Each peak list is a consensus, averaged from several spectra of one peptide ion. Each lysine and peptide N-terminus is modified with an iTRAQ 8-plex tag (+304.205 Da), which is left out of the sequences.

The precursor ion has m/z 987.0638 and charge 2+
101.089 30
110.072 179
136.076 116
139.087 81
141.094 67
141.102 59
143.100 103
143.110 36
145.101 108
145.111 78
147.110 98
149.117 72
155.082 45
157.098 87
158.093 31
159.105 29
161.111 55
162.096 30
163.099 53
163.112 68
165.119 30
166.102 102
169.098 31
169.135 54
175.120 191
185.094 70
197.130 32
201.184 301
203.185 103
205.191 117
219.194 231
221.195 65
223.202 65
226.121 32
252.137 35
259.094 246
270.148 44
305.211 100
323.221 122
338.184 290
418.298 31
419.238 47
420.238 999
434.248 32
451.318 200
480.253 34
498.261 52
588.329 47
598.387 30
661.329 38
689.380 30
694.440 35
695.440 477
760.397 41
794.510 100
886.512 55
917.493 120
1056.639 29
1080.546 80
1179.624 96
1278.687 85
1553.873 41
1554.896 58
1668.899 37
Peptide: DPATLDYVVPFK - confident
Mods: only the fixed ones | Calculated mass: 1972.1131 Da | Intensity explained: 43% | Cleavages seen: 9 of 11 | Order taken from the database: P2-A3, L5-D6
Annotated peaks:
451.318	y1+
598.387	y2+
695.440	y3+
794.510	y4+
1056.639	y6+
1553.873	y11+
420.238	b1+
588.329	b3+
689.380	b4+
917.493	b6+
1080.546	b7+
1179.624	b8+
1278.687	b9+
252.137	internal PAT-H2O
270.148	internal PAT
498.261	internal PATLD
661.329	internal PATLDY
136.076	imm(Y)
305.211	intact tag
1554.896	y11+ isotope

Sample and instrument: Derived from Escherichia coli. Fragmentation technique: HCD.